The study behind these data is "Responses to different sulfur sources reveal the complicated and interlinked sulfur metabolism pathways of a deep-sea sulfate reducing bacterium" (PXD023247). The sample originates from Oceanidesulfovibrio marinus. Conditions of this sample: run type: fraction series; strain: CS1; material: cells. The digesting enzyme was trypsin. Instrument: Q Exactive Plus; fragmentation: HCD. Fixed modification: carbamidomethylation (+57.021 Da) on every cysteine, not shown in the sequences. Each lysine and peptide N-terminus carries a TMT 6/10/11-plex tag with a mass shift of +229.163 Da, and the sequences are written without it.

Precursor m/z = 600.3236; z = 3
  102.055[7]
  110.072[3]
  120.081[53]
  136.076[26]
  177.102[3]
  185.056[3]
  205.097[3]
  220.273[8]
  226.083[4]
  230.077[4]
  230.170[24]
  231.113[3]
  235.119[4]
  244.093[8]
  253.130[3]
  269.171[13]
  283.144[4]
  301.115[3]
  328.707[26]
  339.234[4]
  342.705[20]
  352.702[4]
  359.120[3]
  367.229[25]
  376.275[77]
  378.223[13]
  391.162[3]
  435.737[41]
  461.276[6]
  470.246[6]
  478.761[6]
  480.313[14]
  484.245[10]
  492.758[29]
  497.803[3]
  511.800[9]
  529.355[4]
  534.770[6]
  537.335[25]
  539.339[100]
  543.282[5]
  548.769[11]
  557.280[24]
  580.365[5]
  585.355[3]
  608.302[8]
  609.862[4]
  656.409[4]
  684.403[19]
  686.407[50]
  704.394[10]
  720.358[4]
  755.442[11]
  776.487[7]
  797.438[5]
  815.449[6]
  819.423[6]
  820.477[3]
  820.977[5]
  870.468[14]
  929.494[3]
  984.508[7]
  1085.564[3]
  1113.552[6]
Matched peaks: 102.055: immonium E, 110.072: immonium H, 120.081: immonium F, 136.076: immonium Y, 177.102: internal GF-CO, 205.097: internal GF, 226.083: internal NE-H2O, 230.077: internal DN, 230.170: tag ion, 244.093: internal NE, 269.171: b3^2+, 301.115: internal ADN, 339.234: a1, 342.705: b4^2+, 359.120: internal DNE, 367.229: b1, 376.275: y1, 378.223: b5^2+, 391.162: internal NEF, 435.737: b6^2+, 480.313: b2, 484.245: b7-NH3^2+, 492.758: b7^2+, 537.335: b3, 539.339: y2, 548.769: b8-NH3^2+, 557.280: b8^2+, 656.409: a4, 684.403: b4, 686.407: y3, 755.442: b5, 797.438: y4-H2O, 815.449: y4, 870.468: b6, 929.494: y5, 984.508: b7, 1085.564: a8, 1113.552: b8
First choice: HLGFADNEFYK
Confidence: secure
Elemental formula: C79[13C]8H125N17[15N]2O22 | Matched intensity: 81% | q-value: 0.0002 | Observed mass: 1797.949 Da | Order not fixed by the main ion series: none